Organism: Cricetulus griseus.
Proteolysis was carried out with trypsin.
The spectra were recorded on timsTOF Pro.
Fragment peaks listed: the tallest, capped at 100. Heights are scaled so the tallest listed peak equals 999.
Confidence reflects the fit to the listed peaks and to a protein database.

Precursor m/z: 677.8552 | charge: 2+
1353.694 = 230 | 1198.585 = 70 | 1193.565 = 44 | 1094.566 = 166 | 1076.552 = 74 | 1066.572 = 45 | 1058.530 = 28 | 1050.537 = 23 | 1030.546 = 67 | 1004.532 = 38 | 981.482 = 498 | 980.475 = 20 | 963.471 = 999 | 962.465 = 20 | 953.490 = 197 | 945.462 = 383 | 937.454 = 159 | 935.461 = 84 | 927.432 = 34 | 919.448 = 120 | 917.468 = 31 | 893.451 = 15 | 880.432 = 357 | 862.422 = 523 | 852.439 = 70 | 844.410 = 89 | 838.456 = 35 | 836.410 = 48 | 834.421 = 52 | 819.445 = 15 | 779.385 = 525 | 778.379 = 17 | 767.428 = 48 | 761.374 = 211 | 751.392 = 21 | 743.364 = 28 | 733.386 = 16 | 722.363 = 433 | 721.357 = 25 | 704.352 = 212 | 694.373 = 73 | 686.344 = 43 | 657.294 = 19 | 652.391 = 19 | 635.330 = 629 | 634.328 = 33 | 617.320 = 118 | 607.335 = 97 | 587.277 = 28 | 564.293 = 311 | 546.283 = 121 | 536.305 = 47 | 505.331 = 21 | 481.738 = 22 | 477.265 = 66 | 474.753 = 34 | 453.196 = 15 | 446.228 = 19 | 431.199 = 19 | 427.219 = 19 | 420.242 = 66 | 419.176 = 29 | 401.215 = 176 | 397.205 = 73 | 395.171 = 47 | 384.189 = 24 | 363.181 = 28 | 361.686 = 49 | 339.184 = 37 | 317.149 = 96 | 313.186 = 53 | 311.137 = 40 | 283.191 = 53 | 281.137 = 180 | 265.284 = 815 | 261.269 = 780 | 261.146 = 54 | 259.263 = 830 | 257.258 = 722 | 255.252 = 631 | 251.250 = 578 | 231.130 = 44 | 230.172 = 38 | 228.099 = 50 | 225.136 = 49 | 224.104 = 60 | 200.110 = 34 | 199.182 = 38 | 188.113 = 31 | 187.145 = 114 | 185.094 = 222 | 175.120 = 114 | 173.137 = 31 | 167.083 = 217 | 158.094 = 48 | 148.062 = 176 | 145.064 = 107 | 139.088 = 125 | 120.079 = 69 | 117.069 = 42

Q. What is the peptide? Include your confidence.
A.
#1 (tmtpro)-DGSASGTTLLE: very high

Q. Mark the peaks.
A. 963.471: b8-H2O+; 635.330: b4+; 779.385: b6+; 862.422: b7-H2O+; 981.482: b8+; 722.363: b5+; 880.432: b7+; 564.293: b3+; 704.352: b5-H2O+; 761.374: b6-H2O+; 953.490: a8+; 148.062: y1+; 1094.566: b9+; 546.283: b3-H2O+; 617.320: b4-H2O+; 607.335: a4+; 935.461: y10+; 1076.552: b9-H2O+; 694.373: a5+; 852.439: a7+; 477.265: b2+; 420.242: b1+; 261.146: y2+; 536.305: a3+; 1066.572: a9+; 917.468: y10-H2O+; 751.392: a6+

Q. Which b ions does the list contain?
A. b1, b2, b3, b4, b5, b6, b7, b8 and b9.